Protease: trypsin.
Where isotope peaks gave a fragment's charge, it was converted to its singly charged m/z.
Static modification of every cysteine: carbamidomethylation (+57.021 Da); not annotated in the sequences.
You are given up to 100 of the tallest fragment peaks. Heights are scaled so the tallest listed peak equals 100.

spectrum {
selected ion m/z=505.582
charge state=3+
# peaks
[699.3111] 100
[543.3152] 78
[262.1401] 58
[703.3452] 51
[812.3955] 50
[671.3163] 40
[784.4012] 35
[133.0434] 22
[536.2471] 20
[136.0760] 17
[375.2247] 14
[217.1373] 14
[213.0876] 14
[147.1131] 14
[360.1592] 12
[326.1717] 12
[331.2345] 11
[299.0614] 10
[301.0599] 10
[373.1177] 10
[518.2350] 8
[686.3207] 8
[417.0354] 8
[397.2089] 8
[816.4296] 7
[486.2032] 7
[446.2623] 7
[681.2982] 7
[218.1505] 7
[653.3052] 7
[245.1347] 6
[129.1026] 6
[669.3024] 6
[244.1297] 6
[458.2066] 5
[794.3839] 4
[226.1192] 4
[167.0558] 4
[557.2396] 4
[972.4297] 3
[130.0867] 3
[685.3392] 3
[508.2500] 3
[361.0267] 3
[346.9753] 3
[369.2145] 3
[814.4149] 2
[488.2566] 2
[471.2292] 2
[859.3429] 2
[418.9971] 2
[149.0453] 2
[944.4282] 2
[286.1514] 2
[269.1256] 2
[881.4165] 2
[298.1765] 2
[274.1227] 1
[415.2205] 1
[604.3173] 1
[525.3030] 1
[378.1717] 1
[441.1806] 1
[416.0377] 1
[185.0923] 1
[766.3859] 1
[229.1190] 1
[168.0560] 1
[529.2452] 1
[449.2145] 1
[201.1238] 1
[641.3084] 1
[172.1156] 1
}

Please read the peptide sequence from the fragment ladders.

For precursor m/z 505.582 and charge 3+: neutral mass 1513.724 Da.

Starting from water plus a proton (19.018), the y series reads from the C-terminus:
y1 147.1131: +128.0953 = K
y2 218.1505: +71.0374 = A
y3 331.2345: +113.0840 = L/I
y4 446.2623: +115.0278 = D
y5 543.3152: +97.0529 = P
y6 703.3452: +160.0300 = C(+57.02)
y7 816.4296: +113.0844 = L/I
Subtract the last y ion from the whole peptide (MH+): 698.30 = a gap (residues unknown)

We read the b series from the N-terminus, starting from a proton (1.007):
b2 286.1514: +285.1441 = maybe E + R, or V + W; order not shown
b3 449.2145: +163.0631 = Y
b4 536.2471: +87.0326 = S
b5 699.3111: +163.0640 = Y
b6 812.3955: +113.0844 = L/I
b7 972.4297: +160.0342 = C(+57.02)

Partial sequence: (285.1441 Da)YSYLCPDLAK. Each L may be isoleucine.

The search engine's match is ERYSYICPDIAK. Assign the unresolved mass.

ER accounts for the 285.1441 gap (calc. 285.144).
Peptide mass: 1513.724 Da (calculated).

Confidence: almost certain
Fragment matches: 147.11 -> y1, 218.15 -> y2, 331.23 -> y3, 446.26 -> y4, 543.32 -> y5, 703.35 -> y6, 816.43 -> y7, 286.15 -> b2, 449.21 -> b3, 536.25 -> b4, 699.31 -> b5, 812.40 -> b6, 972.43 -> b7, 129.10 -> y1-18, 130.09 -> y1-17, 201.12 -> y2-17, 525.30 -> y5-18, 685.34 -> y6-18, 686.32 -> y6-17, 269.13 -> b2-17, 518.24 -> b4-18, 681.30 -> b5-18, 794.38 -> b6-18, 508.25 -> a4, 671.32 -> a5, 784.40 -> a6, 944.43 -> a7, 185.09 -> internal PD-28, 213.09 -> internal PD, 229.12 -> internal DI, 274.12 -> internal IC, 326.17 -> internal PDI, 373.12 -> internal CPD, 397.21 -> internal PDIA, 486.20 -> internal ICPD, 133.04 -> C(cam) immonium, 136.08 -> Y immonium